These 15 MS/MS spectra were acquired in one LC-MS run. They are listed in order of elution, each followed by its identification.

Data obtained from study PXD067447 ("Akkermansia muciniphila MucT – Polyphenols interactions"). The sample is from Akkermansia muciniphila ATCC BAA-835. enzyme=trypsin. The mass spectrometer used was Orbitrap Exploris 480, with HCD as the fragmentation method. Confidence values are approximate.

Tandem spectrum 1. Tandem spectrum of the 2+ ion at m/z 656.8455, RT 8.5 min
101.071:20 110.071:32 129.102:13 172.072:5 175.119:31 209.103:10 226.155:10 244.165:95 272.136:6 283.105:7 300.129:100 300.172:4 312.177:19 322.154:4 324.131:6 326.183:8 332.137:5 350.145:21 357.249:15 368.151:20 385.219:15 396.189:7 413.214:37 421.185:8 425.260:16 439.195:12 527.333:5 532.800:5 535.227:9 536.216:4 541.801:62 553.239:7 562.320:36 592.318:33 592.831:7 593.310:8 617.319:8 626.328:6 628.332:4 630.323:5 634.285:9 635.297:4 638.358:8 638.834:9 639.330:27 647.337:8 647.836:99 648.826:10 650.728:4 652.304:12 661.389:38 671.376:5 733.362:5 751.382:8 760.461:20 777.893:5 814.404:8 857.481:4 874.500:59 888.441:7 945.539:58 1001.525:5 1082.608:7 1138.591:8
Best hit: ETHANVVHLHR [99%]
Matched intensity: 57%
Protein's organism: Akkermansia muciniphila
Assigned peaks:
  110.07 immonium H
  175.12 y(1)
  209.10 internal HA
  312.18 y(2)
  350.15 b(3)-H2O
  368.15 b(3)
  421.19 b(4)-H2O
  425.26 y(3)
  439.20 b(4)
  535.23 b(5)-H2O
  536.22 b(5)-NH3
  541.80 y(9)++
  553.24 b(5)
  562.32 y(4)
  592.32 y(10)++
  634.29 b(6)-H2O
  647.84 p-H2O++
  652.30 b(6)
  661.39 y(5)
  733.36 b(7)-H2O
  751.38 b(7)
  760.46 y(6)
  857.48 y(7)-NH3
  874.50 y(7)
  888.44 b(8)
  945.54 y(8)
  1001.53 b(9)
  1082.61 y(9)
  1138.59 b(10)

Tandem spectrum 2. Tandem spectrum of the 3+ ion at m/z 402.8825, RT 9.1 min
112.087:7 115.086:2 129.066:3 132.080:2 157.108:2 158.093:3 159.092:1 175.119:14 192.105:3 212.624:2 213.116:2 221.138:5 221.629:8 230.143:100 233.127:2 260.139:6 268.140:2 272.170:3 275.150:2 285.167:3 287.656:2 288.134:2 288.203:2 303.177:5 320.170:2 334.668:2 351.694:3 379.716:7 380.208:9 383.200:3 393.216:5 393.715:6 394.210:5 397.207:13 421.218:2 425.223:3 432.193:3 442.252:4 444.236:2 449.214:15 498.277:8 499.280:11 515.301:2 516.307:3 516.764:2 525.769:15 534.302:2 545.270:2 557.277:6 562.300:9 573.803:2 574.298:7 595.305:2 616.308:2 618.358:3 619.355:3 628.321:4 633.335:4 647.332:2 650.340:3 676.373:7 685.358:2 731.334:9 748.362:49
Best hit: RYELADQRR [99%]
Matched intensity: 68%
Protein's organism: Akkermansia muciniphila
Assigned peaks:
  112.09 immonium R-NH3
  157.11 y(1)-H2O
  158.09 y(1)-NH3
  175.12 y(1)
  221.63 y(3)-NH3++
  230.14 y(3)++
  285.17 internal QR
  287.66 y(4)++
  320.17 b(2)
  379.72 y(6)++
  397.21 p-NH3+++
  421.22 a(3)
  442.25 y(3)-NH3
  444.24 y(7)++
  449.21 b(3)
  516.76 b(8)++
  525.77 y(8)++
  534.30 a(4)
  545.27 b(4)-NH3
  557.28 y(4)-NH3
  562.30 b(4)
  616.31 b(5)-NH3
  628.32 y(5)-NH3
  633.34 b(5)
  731.33 b(6)-NH3
  748.36 b(6)

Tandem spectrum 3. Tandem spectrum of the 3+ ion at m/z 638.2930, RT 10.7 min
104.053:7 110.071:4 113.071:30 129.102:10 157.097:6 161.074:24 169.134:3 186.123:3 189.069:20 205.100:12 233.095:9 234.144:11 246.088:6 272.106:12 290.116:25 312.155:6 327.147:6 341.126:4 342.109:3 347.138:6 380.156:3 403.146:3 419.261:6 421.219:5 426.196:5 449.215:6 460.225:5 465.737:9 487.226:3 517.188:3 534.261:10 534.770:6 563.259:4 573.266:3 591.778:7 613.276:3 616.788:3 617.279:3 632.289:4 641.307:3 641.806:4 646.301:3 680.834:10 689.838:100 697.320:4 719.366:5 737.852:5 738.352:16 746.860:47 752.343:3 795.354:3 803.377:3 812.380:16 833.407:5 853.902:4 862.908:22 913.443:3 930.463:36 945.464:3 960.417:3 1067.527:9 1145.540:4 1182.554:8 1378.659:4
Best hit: GMTMNPVDHPNGGGEGKSK [99%]
Matched intensity: 82%
Protein's organism: Akkermansia muciniphila
Assigned peaks:
  104.05 immonium M
  110.07 immonium H
  129.10 y(1)-H2O
  161.07 a(2)
  186.12 internal GK
  189.07 b(2)
  205.10 internal MT-CO
  233.10 internal MT
  234.14 y(2)
  246.09 internal MN
  272.11 b(3)-H2O
  290.12 b(3)
  312.16 internal PVD
  347.14 internal TMN
  403.15 b(4)-H2O
  419.26 y(4)
  426.20 internal NPVD
  449.22 internal PVDH
  465.74 y(10)++
  517.19 b(5)-H2O
  534.26 y(11)++
  591.78 y(12)++
  632.29 p-H2O+++
  641.31 y(13)++
  641.81 y(13)++ iso1
  680.83 y(14)-H2O++
  689.84 y(14)++
  719.37 y(8)
  737.85 y(15)-H2O++
  738.35 y(15)-NH3++
  746.86 y(15)++
  803.38 y(16)-H2O++
  812.38 y(16)++
  833.41 y(9)
  853.90 y(17)-H2O++
  862.91 y(17)++
  913.44 y(10)-NH3
  930.46 y(10)
  1067.53 y(11)
  1182.55 y(12)
  1378.66 y(14)

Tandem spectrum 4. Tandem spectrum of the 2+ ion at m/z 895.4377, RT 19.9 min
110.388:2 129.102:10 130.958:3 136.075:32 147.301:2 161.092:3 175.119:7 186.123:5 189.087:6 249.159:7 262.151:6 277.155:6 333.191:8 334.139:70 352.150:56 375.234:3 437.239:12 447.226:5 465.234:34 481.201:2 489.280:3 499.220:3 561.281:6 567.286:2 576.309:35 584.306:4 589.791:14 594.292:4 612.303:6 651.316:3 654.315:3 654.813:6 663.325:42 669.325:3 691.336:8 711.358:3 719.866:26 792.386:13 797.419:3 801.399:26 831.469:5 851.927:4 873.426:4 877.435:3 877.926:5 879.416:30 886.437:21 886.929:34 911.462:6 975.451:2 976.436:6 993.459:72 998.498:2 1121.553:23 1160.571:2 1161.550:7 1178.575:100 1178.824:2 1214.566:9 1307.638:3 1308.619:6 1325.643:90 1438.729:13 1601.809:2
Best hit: STYIFGKNSTDSNISR [99%]
Matched intensity: 95%
Protein's organism: Akkermansia muciniphila
Assigned peaks:
  136.08 immonium Y
  161.09 a(2)
  175.12 y(1)
  186.12 internal GK
  189.09 b(2)
  249.16 internal YI-CO
  262.15 y(2)
  277.16 internal YI
  333.19 internal FGK
  334.14 b(3)-H2O
  352.15 b(3)
  375.23 y(3)
  437.24 a(4)
  447.23 b(4)-H2O
  465.23 b(4)
  489.28 y(4)
  561.28 y(10)++
  576.31 y(5)
  584.31 a(5)
  589.79 y(11)++
  594.29 b(5)-H2O
  612.30 b(5)
  654.32 y(12)-H2O++
  654.81 y(12)-NH3++
  663.33 y(12)++
  669.33 b(6)
  691.34 y(6)
  711.36 y(13)-NH3++
  719.87 y(13)++
  792.39 y(7)
  797.42 b(7)
  801.40 y(14)++
  851.93 y(15)++
  879.42 y(8)
  886.44 p-H2O++
  886.93 p-NH3++
  911.46 b(8)
  975.45 y(9)-H2O
  976.44 y(9)-NH3
  993.46 y(9)
  998.50 b(9)
  1121.55 y(10)
  1160.57 y(11)-H2O
  1161.55 y(11)-NH3
  1178.58 y(11)
  1214.57 b(11)
  1307.64 y(12)-H2O
  1308.62 y(12)-NH3
  1325.64 y(12)
  1438.73 y(13)

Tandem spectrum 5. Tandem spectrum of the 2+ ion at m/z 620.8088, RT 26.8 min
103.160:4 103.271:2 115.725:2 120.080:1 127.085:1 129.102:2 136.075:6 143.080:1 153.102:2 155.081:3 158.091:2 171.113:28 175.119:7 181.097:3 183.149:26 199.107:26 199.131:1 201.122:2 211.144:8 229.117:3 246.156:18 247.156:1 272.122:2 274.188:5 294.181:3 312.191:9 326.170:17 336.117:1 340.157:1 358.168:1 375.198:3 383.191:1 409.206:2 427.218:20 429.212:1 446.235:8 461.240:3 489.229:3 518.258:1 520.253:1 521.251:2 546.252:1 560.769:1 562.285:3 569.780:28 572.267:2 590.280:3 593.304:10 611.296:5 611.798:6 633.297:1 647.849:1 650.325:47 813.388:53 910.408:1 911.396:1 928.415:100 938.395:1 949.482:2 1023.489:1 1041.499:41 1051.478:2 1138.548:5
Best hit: TPIDYGFAEAR via the M+1 peak [90%]
Matched intensity: 92%
Assigned peaks:
  120.08 immonium F
  136.08 immonium Y
  158.09 y(1)-NH3
  171.11 a(2)
  175.12 y(1)
  181.10 b(2)-H2O
  183.15 internal PI-CO
  199.11 b(2)
  201.12 internal ID-CO
  211.14 internal PI
  229.12 internal ID
  246.16 y(2)
  272.12 internal AEA
  294.18 b(3)-H2O
  312.19 b(3)
  326.17 internal PID
  336.12 internal DYG
  358.17 y(3)-NH3
  375.20 y(3)
  409.21 b(4)-H2O
  427.22 b(4)
  429.21 y(4)-NH3
  446.24 y(4)
  521.25 y(9)++
  546.25 internal PIDYG
  560.77 y(10)-H2O++
  562.29 a(5)
  569.78 y(10)++
  572.27 b(5)-H2O
  590.28 b(5)
  593.30 y(5)
  611.30 p-H2O++
  611.80 p-H2O++ iso1
  633.30 y(6)-NH3
  650.33 y(6)
  813.39 y(7)
  910.41 y(8)-H2O
  911.40 y(8)-NH3
  928.42 y(8)
  1023.49 y(9)-H2O
  1041.50 y(9)
  1138.55 y(10)

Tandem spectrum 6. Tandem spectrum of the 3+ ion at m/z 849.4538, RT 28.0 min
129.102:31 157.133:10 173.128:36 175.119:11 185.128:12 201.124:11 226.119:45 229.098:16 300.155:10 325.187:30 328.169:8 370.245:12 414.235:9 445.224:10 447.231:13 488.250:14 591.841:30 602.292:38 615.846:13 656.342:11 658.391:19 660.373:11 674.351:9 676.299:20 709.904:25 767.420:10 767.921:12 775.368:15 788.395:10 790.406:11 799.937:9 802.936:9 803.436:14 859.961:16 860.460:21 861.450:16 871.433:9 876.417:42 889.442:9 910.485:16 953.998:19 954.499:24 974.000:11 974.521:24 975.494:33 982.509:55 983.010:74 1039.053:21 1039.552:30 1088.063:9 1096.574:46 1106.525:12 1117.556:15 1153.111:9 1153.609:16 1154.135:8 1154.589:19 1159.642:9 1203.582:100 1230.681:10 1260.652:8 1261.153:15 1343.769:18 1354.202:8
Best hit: IADAQKYALKAGIPMVTVNDSGGAR [99%]
Matched intensity: 36%
Protein's organism: Akkermansia muciniphila
Assigned peaks:
  157.13 a(2)
  175.12 y(1)
  185.13 b(2)
  300.16 b(3)
  328.17 internal PMV
  370.25 internal LKAG
  414.24 internal VTVN
  447.23 y(5)
  488.25 y(10)++
  602.29 y(12)++
  615.85 b(12)++
  676.30 y(7)
  775.37 y(8)
  790.41 b(7)
  861.45 b(8)
  876.42 y(9)
  974.52 b(9)
  975.49 y(10)
  1106.53 y(11)
  1203.58 y(12)
  1230.68 b(12)
  1343.77 b(13)

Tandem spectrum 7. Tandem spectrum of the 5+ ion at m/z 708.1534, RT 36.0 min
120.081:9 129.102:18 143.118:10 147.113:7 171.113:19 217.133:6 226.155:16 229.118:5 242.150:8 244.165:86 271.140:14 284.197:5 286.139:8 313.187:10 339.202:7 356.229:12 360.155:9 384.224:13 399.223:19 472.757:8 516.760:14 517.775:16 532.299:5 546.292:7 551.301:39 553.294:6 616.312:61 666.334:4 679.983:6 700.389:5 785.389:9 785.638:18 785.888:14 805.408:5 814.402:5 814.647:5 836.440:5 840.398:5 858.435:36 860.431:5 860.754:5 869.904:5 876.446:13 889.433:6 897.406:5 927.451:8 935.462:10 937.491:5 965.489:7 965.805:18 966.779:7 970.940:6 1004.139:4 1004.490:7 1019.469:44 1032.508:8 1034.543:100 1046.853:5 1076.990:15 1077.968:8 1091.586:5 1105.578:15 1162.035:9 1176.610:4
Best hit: LGLDPFDLSGETHRMHAMQLADPKAAEVFDPK [90%]
Matched intensity: 36%
Protein's organism: Akkermansia muciniphila
Assigned peaks:
  120.08 immonium F
  129.10 y(1)-H2O
  143.12 a(2)
  147.11 y(1)
  171.11 b(2)
  226.16 y(2)-H2O
  244.17 y(2)
  284.20 b(3)
  286.14 internal GLD
  313.19 internal QLA
  360.16 internal DPF
  399.22 b(4)
  551.30 y(10)++
  805.41 y(7)
  858.44 y(8)-H2O
  876.45 y(8)
  889.43 y(24)+++

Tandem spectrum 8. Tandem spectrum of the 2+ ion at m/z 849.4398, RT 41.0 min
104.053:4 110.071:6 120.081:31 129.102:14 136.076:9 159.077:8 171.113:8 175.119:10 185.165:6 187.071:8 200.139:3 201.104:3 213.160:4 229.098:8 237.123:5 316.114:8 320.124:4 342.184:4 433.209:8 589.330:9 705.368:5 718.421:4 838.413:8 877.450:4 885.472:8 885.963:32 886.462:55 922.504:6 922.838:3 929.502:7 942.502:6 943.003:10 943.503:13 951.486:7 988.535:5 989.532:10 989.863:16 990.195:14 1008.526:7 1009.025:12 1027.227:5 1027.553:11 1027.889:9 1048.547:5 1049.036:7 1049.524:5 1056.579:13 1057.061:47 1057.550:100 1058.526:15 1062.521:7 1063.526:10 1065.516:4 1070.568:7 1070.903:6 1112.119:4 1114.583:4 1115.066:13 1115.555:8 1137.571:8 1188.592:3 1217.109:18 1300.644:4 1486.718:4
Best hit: VIANYWLDQVYSAR [90%]
Matched intensity: 8%
Protein's organism: Akkermansia muciniphila
Assigned peaks:
  136.08 immonium Y
  175.12 y(1)
  185.17 a(2)
  213.16 b(2)
  705.37 y(6)-H2O
  838.41 y(7)
  951.49 y(8)
  1137.57 y(9)
  1300.64 y(10)

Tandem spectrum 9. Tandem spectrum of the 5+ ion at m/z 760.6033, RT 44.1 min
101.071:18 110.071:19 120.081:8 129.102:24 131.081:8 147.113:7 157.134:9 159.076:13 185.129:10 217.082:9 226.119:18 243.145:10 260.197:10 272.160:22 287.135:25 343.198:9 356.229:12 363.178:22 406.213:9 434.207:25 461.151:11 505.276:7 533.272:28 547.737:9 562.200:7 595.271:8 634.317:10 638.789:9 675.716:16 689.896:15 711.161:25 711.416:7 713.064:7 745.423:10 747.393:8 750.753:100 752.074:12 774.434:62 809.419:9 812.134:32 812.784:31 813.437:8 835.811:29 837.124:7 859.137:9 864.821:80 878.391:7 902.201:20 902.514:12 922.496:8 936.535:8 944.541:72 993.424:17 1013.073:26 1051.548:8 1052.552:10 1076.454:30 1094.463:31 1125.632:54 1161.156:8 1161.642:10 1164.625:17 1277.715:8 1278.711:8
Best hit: TGQFVTDEDTLSALAPQHPIIADILAYRENMKLK [99%]
Matched intensity: 76%
Protein's organism: Akkermansia muciniphila
Assigned peaks:
  101.07 immonium Q
  110.07 immonium H
  120.08 immonium F
  129.10 y(1)-H2O
  131.08 a(2)
  147.11 y(1)
  157.13 internal AL-CO
  159.08 b(2)
  185.13 internal AL
  217.08 internal TD
  226.12 internal PQ
  260.20 y(2)
  272.16 internal LSA
  287.14 b(3)
  343.20 internal SALA
  363.18 internal PQH
  434.21 b(4)
  461.15 internal TDED
  505.28 a(5)
  533.27 b(5)
  634.32 b(6)
  675.72 y(17)+++
  689.90 y(11)++
  750.75 y(19)+++
  774.43 y(20)+++
  812.13 y(21)+++
  835.81 y(22)+++
  864.82 y(23)+++
  878.39 b(8)
  902.51 y(24)+++
  944.54 y(16)++
  993.42 b(9)
  1013.07 y(17)++
  1076.45 b(10)-H2O
  1094.46 b(10)
  1125.63 y(19)++
  1161.16 y(20)++

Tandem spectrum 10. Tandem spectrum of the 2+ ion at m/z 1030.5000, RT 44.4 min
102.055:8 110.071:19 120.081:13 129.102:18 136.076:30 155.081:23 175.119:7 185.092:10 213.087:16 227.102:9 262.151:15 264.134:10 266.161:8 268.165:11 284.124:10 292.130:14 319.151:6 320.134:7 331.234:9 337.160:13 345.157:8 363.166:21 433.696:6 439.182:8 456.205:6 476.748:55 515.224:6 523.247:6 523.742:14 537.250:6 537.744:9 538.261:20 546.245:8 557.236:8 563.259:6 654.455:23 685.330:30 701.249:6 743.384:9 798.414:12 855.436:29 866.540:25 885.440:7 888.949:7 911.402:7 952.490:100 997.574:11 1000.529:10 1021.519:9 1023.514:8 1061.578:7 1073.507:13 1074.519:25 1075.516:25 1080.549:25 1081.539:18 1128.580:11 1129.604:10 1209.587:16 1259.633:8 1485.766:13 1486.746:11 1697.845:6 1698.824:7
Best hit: QYAPDPEMMMPDPIIALK [90%]
Matched intensity: 26%
Protein's organism: Akkermansia muciniphila
Assigned peaks:
  102.06 immonium E
  129.10 y(1)-H2O
  136.08 immonium Y
  264.13 a(2)
  284.12 internal APD
  292.13 b(2)
  331.23 y(3)
  345.16 b(3)-H2O
  363.17 b(3)
  439.18 internal PDPE
  557.24 b(5)-H2O
  654.46 y(6)
  743.38 y(13)++
  866.54 y(8)
  997.57 y(9)
  1259.63 y(11)
  1485.77 y(13)
  1697.85 y(15)

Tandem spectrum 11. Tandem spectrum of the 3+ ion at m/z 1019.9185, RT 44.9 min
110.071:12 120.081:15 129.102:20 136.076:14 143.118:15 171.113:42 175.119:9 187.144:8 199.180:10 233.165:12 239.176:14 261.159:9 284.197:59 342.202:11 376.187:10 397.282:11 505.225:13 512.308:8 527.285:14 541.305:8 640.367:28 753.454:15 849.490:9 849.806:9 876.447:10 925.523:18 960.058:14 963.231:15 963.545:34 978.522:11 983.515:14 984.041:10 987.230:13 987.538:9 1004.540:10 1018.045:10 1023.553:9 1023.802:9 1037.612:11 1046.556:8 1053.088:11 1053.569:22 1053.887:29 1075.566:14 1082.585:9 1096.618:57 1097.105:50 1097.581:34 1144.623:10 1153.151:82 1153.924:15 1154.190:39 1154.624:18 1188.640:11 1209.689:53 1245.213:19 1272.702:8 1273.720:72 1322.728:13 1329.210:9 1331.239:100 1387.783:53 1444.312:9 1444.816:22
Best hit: VAILDGAILSADEIRAIGELPPRDQLLAK [90%]
Matched intensity: 56%
Protein's organism: Akkermansia muciniphila
Assigned peaks:
  129.10 y(1)-H2O
  143.12 a(2)
  171.11 b(2)
  284.20 b(3)
  342.20 internal ILD
  397.28 b(4)
  512.31 b(5)
  640.37 b(7)
  753.45 b(8)
  925.52 y(26)+++
  960.06 y(17)++
  1037.61 y(9)
  1053.09 y(19)++
  1096.62 y(20)++
  1144.62 y(21)-NH3++
  1153.15 y(21)++
  1209.69 y(22)++
  1245.21 y(23)++
  1273.72 y(24)++
  1322.73 y(25)-NH3++
  1331.24 y(25)++
  1387.78 y(26)++
  1444.31 y(27)++
  1444.82 y(27)++ iso1

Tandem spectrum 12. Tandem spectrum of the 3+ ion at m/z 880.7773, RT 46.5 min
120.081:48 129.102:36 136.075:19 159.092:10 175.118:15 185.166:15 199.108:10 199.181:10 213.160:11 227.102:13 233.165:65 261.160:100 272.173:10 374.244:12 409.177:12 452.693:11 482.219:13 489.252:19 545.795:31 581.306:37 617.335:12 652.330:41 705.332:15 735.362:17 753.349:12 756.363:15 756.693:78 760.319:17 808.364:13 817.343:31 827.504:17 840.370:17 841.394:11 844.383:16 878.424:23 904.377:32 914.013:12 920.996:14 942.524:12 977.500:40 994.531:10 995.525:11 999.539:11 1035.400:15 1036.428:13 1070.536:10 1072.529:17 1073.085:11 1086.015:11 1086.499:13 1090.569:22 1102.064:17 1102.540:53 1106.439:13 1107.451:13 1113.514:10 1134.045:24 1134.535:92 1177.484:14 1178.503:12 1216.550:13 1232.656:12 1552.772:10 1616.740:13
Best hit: LFIPGPTEVAPEVLAAMSGPM[+15.9949]M[+15.9949]GHR [90%]
Matched intensity: 34%
Protein's organism: Akkermansia muciniphila
Assigned peaks:
  120.08 immonium F
  175.12 y(1)
  233.17 a(2)
  261.16 b(2)
  374.24 b(3)
  409.18 y(7)++
  452.69 y(8)++
  753.35 y(7)-CH4SO
  756.36 y(22)+++
  760.32 y(6)
  808.36 y(15)++
  817.34 y(7)
  904.38 y(8)
  1035.40 y(9)
  1106.44 y(10)
  1107.45 y(10) iso1
  1134.05 y(22)++
  1177.48 y(11)

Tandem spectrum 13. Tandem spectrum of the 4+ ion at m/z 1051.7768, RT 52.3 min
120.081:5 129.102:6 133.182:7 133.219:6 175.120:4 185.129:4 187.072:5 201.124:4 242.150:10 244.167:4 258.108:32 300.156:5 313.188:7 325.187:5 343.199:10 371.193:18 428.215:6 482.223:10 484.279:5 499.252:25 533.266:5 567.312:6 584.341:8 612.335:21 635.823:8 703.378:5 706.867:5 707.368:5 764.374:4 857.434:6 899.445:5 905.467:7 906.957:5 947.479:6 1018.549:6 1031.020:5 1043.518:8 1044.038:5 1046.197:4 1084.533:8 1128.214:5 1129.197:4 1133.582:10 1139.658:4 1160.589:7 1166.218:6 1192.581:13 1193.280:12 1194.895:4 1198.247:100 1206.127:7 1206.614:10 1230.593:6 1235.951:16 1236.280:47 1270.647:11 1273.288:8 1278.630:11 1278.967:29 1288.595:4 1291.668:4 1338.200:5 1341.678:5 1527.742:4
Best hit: ADALQLPLMTSVNRENMSTAFTVSVDAAHDITTGISAAER [99%]
Matched intensity: 76%
Protein's organism: Akkermansia muciniphila
Assigned peaks:
  120.08 immonium F
  175.12 y(1)
  185.13 internal AL
  187.07 b(2)
  201.12 internal TV
  242.15 internal LQ
  258.11 b(3)
  300.16 internal DAL
  313.19 internal ALQ
  343.20 a(4)
  371.19 b(4)
  428.22 internal DALQ
  482.22 b(5)-NH3
  499.25 b(5)
  533.27 y(5)
  584.34 a(6)
  612.34 b(6)
  635.82 y(12)++
  703.38 y(7)
  706.87 y(14)++
  707.37 y(14)++ iso1
  764.37 y(15)++
  857.43 y(17)++
  905.47 y(9)
  906.96 y(18)++
  1018.55 y(10)
  1031.02 y(20)++
  1084.53 y(31)+++
  1128.21 y(32)+++
  1133.58 y(11)
  1160.59 y(23)++
  1198.25 y(34)+++
  1235.95 y(35)+++
  1236.28 y(35)+++ iso1
  1270.65 y(12)
  1278.63 y(36)+++
  1278.97 y(36)+++ iso1
  1341.68 y(13)
  1527.74 y(15)

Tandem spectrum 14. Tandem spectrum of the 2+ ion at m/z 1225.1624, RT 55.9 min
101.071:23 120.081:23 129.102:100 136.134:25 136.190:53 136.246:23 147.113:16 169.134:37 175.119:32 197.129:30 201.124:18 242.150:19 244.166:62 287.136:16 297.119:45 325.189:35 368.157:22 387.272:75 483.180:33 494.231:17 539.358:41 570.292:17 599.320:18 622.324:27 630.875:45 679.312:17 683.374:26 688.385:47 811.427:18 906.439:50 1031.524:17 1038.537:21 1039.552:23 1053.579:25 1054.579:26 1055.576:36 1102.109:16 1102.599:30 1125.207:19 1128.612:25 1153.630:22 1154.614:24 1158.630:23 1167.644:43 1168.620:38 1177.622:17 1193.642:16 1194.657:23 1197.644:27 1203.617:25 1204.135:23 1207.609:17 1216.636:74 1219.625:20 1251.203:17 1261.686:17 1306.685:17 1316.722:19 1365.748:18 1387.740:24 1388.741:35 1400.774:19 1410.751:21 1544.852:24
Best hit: DLVNQIYIDDAVRGYIVDLVR [90%]
Matched intensity: 25%
Protein's organism: Akkermansia muciniphila
Assigned peaks:
  101.07 immonium Q
  175.12 y(1)
  201.12 a(2)
  387.27 y(3)
  570.29 b(5)
  630.88 y(11)++
  683.37 b(6)
  688.39 y(12)++
  1102.11 y(19)-H2O++
  1102.60 y(19)-NH3++
  1158.63 y(20)-H2O++
  1167.64 y(20)++
  1216.64 p-NH3++

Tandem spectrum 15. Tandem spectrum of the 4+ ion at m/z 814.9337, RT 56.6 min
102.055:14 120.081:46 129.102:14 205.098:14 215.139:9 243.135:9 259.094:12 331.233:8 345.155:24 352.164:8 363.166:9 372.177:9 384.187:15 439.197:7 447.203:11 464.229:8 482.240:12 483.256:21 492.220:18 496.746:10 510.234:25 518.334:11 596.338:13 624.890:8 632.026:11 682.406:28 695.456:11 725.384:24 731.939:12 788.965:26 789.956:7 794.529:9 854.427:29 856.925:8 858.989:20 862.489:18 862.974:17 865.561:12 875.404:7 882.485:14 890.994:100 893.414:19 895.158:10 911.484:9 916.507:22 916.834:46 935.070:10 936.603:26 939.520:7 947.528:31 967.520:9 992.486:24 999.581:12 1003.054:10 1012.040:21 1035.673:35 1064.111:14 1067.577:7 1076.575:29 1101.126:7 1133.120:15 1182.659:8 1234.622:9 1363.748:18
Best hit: FGFSAPGTQVLEELGM[+15.9949]NVDNVVAAVHKVLAK [99%]
Matched intensity: 78%
Protein's organism: Akkermansia muciniphila
Assigned peaks:
  102.06 immonium E
  120.08 immonium F
  129.10 y(1)-H2O
  205.10 b(2)
  215.14 internal LE-CO
  243.14 internal LE
  259.09 internal EE
  331.23 y(3)
  352.16 b(3)
  363.17 internal GFSA
  372.18 internal LEE
  384.19 internal PGTQ
  439.20 b(4)
  482.24 a(5)
  483.26 internal PGTQV
  492.22 b(5)-H2O
  510.23 b(5)
  518.33 y(10)++
  596.34 internal PGTQVL
  624.89 y(12)++
  632.03 y(18)+++
  682.41 y(13)++
  695.46 y(6)
  731.94 y(14)++
  788.97 y(15)++
  794.53 y(7)
  858.99 y(17)-CH4SO++
  862.49 y(16)++
  865.56 y(8)
  875.40 b(9)-H2O
  882.49 y(17)-NH3++
  890.99 y(17)++
  893.41 b(9)
  916.51 y(26)+++
  916.83 y(26)+++ iso1
  936.60 y(9)
  947.53 y(18)++
  992.49 b(10)
  1003.05 y(19)-H2O++
  1012.04 y(19)++
  1035.67 y(10)
  1067.58 y(20)-H2O++
  1076.58 y(20)++
  1133.12 y(21)++
  1182.66 y(22)++
  1234.62 b(12)